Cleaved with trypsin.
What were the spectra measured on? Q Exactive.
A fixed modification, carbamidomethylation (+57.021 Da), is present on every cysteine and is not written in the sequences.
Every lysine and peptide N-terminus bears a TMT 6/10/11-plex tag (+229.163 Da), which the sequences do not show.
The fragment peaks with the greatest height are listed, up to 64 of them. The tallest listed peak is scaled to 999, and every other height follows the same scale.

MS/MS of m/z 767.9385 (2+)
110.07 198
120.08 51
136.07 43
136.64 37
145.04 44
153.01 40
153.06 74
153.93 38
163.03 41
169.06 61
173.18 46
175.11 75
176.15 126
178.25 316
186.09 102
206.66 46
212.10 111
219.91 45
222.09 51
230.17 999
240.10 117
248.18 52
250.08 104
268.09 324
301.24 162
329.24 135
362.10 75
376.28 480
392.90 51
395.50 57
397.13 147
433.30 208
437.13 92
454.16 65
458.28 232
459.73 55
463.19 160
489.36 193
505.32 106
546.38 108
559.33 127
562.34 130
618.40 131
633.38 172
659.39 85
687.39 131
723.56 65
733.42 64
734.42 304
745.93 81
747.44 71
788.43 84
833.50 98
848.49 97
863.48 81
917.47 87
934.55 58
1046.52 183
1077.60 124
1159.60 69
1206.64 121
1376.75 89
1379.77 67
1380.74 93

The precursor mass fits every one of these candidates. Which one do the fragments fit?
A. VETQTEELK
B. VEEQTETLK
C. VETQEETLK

Best fit: A
b and y ions with a match: 15 for A, 8 for B and 11 for C.

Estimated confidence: confident
Ions assigned: cleaved tag = 230.17, a_1 = 301.24, b_1 = 329.24, y_1 = 376.28, b_2 = 458.28, y_2 = 489.36, b_3 = 559.33, y_3 = 618.40, a_4 = 659.39, b_4 = 687.39, y_4 = 747.44, b_5 = 788.43, y_5 = 848.49, b_6 = 917.47, b_7 = 1046.52, y_7 = 1077.60, b_8 = 1159.60, y_8 = 1206.64